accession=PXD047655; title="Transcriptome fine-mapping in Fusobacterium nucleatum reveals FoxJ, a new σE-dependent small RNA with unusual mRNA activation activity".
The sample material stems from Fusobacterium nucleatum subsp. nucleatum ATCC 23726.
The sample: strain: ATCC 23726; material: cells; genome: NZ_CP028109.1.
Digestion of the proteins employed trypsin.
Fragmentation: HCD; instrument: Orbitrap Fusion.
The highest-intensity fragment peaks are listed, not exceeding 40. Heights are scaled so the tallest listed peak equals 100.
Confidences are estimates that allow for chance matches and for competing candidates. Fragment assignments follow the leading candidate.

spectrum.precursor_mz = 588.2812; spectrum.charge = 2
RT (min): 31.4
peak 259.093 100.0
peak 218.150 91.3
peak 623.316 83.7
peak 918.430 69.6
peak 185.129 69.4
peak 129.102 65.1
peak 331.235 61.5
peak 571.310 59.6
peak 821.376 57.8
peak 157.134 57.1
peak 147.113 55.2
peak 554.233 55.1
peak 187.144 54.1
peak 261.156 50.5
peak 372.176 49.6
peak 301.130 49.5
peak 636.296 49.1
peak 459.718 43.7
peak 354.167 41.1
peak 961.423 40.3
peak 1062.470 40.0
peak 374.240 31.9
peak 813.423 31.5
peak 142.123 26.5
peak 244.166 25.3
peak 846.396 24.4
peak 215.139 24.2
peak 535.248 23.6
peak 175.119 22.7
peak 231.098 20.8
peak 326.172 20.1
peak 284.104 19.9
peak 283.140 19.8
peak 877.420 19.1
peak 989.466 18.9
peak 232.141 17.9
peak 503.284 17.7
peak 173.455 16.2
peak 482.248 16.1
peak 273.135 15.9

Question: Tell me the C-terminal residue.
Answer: Lysine (K)

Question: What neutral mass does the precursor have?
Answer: By the relation M = (m/z − 1.00728) × 2, M is 1174.548 Da.

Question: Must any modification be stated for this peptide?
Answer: No, none.

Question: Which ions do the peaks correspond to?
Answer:
y(1) +K	147.11
y(2) +N	261.16
y(3) +I	374.24
y(4) +E	503.28
y(7) +NND	846.40
y(8) +D	961.42
y(9) +T	1062.47
b(2) +IT	215.14
y(1)-H2O	129.10
a(2)	187.14

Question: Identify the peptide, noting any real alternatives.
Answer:
1. ITDNNDEINK (almost certain, 99%)
Apparently also in the isolation window: AIAPGQTSSEGR, charge 2, m/z 587.30; its peaks: y(1) 175.12, b(2) 185.13, y(2) 232.14, y(5) 535.25, y(6) 636.30, y(8) 821.38, y(9) 918.43, y(10) 989.47